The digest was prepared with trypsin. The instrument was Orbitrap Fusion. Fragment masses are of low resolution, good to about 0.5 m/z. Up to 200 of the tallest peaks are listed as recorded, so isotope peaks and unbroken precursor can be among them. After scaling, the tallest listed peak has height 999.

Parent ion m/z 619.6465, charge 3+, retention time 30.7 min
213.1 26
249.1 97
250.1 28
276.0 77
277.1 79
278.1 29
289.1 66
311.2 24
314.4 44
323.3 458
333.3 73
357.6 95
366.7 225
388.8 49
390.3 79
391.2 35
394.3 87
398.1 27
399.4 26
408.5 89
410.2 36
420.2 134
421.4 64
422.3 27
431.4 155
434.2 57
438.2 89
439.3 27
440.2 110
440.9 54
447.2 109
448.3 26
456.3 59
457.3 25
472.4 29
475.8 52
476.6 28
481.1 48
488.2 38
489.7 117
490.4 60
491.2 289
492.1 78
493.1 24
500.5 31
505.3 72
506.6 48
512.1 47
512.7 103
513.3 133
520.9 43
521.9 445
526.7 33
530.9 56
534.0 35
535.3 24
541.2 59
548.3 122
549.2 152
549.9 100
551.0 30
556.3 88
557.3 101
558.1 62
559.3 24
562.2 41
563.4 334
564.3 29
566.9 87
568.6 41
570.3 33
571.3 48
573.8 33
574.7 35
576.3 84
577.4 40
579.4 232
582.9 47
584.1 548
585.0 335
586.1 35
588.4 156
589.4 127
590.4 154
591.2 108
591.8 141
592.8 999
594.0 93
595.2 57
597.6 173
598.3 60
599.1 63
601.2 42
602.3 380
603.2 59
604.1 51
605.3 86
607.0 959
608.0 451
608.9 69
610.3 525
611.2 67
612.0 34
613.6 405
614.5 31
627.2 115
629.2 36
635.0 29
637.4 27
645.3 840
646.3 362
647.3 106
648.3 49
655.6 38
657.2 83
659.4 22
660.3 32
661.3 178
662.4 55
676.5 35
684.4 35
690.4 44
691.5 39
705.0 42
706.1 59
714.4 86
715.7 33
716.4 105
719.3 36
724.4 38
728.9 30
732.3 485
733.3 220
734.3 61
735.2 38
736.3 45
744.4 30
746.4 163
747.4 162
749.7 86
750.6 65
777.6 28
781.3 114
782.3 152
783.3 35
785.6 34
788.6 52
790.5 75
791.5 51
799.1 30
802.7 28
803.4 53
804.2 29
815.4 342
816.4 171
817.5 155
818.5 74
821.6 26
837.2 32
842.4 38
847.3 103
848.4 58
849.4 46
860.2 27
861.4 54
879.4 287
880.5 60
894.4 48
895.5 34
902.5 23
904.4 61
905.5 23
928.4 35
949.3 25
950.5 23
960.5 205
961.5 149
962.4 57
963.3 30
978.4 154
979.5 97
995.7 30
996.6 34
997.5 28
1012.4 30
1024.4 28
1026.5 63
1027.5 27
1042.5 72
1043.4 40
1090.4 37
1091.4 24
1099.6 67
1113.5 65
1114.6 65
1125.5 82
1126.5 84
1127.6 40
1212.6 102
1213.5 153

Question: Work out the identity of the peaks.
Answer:
447.2,y4
548.3,y5
645.3,y6
323.3,y6++
732.3,y7
366.7,y7++
879.4,y8
440.2,y8++
1042.5,y9
521.9,y9++
488.2,b4
716.4,b6
815.4,b7
408.5,b7++
978.4,b8
489.7,b8++
1125.5,b9
563.4,b9++
1212.6,b10
607.0,b10++
960.5,b8-H2O
613.6,prec-H2O+++
448.3,y4 isotope
646.3,y6 isotope
733.3,y7 isotope
816.4,b7 isotope
880.5,y8 isotope
961.5,b8-H2O isotope
979.5,b8 isotope
1043.4,y9 isotope

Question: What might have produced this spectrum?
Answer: MKDIDLVYFSPTGNTR, probability 0.99